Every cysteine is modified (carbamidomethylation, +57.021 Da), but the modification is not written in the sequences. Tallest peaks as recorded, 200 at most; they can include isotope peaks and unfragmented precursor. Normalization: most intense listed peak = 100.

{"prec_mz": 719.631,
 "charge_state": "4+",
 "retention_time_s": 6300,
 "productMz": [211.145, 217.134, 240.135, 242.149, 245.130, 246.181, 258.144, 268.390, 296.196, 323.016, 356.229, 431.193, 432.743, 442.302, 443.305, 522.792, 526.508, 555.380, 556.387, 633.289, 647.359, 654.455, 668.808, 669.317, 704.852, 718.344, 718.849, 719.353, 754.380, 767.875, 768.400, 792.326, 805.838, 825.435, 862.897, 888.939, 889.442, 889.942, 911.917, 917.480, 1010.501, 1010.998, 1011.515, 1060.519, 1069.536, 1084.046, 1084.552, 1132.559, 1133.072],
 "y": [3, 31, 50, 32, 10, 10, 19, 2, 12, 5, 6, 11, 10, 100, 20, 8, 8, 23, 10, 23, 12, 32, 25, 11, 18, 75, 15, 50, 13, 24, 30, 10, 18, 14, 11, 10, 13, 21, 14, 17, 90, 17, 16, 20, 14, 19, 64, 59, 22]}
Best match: GSLAGLLPFADANAVVLEMANEVLPVVK + a potassium ion in place of a proton (+37.956 Da) (site open)
Match probability: 0.40
Precursor neutral mass: 2874.495 Da
Assigned peaks:
| m/z | ion |
|---|---|
| 246.181 | y(2) |
| 442.302 | y(4) |
| 555.380 | y(5) |
| 654.455 | y(6) |
| 1010.501 | y(19)++ |
| 1084.046 | y(20)++ |
| 1132.559 | y(21)++ |
| 258.144 | b(3) |
| 240.135 | b(3)-H2O |
| 211.145 | internal-LP |
| 217.134 | internal-PF-CO |
| 242.149 | internal-LAG |
| 245.130 | internal-PF |
| 296.196 | internal-PVV |
| 443.305 | y(4) isotope |
| 556.387 | y(5) isotope |
| 1010.998 | y(19)++ isotope |

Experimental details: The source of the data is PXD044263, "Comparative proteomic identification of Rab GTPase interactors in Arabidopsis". Sample organism: Arabidopsis thaliana. Conditions of this sample: strain: Col-0; material: roots; treatment: naphthyl acetic acid; dose: 5 µM; time: 3 days after treatment (17 days growth); medium: 0.3x Murashige and Skoog, 1% sucrose, liquid; extract: anti-GFP co-immunoprecipitation of crosslinked microsomes. Proteolysis: trypsin. Run on Q Exactive.